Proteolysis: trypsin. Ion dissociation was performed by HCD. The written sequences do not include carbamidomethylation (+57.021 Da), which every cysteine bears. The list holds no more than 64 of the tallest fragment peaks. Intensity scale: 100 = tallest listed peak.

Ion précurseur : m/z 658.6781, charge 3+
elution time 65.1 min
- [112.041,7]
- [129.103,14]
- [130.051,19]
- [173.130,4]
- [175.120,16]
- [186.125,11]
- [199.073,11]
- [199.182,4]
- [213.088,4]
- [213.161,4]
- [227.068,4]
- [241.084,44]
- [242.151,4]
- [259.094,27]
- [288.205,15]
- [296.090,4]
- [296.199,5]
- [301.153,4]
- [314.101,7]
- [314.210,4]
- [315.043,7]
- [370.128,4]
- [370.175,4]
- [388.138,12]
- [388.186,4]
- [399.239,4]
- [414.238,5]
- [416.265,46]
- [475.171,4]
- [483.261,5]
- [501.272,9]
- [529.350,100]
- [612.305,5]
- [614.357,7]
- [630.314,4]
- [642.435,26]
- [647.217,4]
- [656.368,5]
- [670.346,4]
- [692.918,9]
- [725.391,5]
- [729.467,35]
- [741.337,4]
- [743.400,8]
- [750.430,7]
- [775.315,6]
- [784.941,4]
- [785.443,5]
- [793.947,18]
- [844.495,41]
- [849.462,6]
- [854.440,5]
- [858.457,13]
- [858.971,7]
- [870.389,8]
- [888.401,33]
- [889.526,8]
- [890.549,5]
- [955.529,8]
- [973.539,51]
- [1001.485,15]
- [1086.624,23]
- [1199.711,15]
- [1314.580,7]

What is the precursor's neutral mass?
In daltons, 1973.012, from (m/z − 1.00728) × 3.

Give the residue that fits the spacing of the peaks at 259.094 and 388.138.
Observed difference: 129.044. Matching residue: glutamate (E). Residue mass: 129.043.

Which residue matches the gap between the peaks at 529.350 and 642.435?
Peak-to-peak difference 113.085; matches leucine or isoleucine (L/I), residue mass 113.084.

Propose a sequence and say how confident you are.
[Acetyl]-SEESDGKLIEDSLIQLR - confident

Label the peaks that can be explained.
175.120	y1
288.205	y2
416.265	y3
529.350	y4
642.435	y5
729.467	y6
844.495	y7
973.539	y8
1086.624	y9
1199.711	y10
692.918	y12^2+
750.430	y13^2+
793.947	y14^2+
130.051	b1
259.094	b2
388.138	b3
475.171	b4
647.217	b6
775.315	b7
888.401	b8
1001.485	b9
399.239	y3-NH3
414.238	y7-NH3^2+
955.529	y8-H2O
784.941	y14-H2O^2+
849.462	y15-H2O^2+
241.084	b2-H2O
370.128	b3-H2O
870.389	b8-H2O
1314.580	b12-H2O
186.125	internal GK
242.151	internal IQ
296.199	internal SLI-H2O
301.153	internal DGK
314.210	internal SLI
388.186	internal SDGK
785.443	y14-H2O^2+ M+1